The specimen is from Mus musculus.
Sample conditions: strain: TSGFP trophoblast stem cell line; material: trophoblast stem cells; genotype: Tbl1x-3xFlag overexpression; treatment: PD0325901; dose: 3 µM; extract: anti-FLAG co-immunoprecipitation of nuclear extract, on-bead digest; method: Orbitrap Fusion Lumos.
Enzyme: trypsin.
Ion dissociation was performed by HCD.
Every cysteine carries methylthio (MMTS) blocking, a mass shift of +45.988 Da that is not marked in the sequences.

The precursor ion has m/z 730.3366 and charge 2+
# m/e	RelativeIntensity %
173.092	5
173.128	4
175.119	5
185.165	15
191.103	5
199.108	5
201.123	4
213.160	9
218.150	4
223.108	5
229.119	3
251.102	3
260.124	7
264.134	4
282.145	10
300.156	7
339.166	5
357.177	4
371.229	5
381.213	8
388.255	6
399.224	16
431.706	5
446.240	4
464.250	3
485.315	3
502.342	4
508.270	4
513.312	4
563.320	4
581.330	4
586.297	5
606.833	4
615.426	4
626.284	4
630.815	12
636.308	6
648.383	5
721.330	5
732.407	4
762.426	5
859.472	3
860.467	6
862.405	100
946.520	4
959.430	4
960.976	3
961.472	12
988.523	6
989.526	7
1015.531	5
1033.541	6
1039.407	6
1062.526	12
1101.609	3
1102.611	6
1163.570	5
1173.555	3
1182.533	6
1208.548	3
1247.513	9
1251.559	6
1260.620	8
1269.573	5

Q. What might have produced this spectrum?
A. VLGQLHGGPSSCSAT (99%)

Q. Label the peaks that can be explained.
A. 173.092 = y2-H2O | 185.165 = a2 | 191.103 = y2 | 213.160 = b2 | 260.124 = y3-H2O | 381.213 = b4-NH3 | 508.270 = b11-H2O²⁺ | 626.284 = b13-H2O²⁺ | 648.383 = b6 | 721.330 = p-H2O²⁺ | 762.426 = b8 | 859.472 = b9 | 1015.531 = b11-H2O | 1033.541 = b11 | 1182.533 = b12 | 1247.513 = y13 | 1251.559 = b13-H2O | 1269.573 = b13

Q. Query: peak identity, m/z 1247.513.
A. Peak at m/z 1247.513, assigned y13: the last 13 residues (GQLHGGPSSCSAT), charge 1+.

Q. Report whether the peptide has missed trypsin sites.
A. Zero.